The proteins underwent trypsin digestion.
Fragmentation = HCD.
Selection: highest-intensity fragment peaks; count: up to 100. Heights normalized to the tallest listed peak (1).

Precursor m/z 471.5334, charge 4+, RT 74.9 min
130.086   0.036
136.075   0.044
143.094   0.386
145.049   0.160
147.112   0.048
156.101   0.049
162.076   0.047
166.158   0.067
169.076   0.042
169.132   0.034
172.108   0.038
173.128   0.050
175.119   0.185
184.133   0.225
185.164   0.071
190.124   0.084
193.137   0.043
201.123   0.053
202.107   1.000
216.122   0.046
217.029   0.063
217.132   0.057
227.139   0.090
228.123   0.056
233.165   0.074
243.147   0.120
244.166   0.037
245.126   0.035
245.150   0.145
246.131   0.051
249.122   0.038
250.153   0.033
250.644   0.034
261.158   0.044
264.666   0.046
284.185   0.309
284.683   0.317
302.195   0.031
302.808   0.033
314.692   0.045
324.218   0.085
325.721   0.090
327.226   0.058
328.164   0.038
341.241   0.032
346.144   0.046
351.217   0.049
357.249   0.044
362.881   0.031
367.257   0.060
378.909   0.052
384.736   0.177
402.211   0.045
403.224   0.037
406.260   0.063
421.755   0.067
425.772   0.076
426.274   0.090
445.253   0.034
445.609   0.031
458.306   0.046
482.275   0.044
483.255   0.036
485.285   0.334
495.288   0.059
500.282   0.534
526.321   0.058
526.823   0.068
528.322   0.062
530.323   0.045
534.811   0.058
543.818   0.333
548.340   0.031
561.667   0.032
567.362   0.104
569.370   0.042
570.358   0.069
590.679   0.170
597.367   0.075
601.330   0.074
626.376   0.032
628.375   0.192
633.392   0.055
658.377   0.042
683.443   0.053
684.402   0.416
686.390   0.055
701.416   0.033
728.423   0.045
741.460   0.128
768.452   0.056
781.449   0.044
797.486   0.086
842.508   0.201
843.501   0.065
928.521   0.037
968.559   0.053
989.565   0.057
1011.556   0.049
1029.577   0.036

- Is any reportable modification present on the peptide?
  None.

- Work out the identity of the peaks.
  y1 (175.12) | y3 (403.22) | y4 (500.28) | y4^2 (250.64) | y5 (628.38) | y5^2 (314.69) | y6 (741.46) | y7 (842.51) | y7^2 (421.76) | y8 (989.57) | y8^2 (495.29) | y9^2 (543.82) | y9^3 (362.88) | y10^2 (601.33) | y14^3 (561.67) | y15^3 (590.68) | b2 (201.12) | b5 (569.37) | b7 (797.49) | y4-H2O (482.28) | y4-NH3 (483.26) | y9-H2O^2 (534.81) | a2 (173.13) | int. PFTIKP (684.40)

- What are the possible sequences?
  ISIRVLDPFTIKPLDR
Certainty: firm

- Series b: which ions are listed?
  b2, b5 and b7.